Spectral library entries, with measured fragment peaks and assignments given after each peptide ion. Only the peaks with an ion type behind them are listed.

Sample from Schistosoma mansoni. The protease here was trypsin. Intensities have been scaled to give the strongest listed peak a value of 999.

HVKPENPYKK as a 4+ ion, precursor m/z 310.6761
101.107 54 immonium K
110.071 769 immonium H
129.102 999 y(1)-H2O
130.086 259 y(1)-NH3
136.076 582 immonium Y
147.113 308 y(1)
209.139 354 a(2)
237.134 299 b(2)
258.181 62 y(2)-NH3
275.207 162 y(2)
341.146 80 int. PEN
535.323 127 y(4)
688.335 231 b(6)-NH3
705.362 115 b(6)
785.389 68 b(7)-NH3
802.417 73 b(7)
1239.682 114 precursor
Estimated confidence: 0.99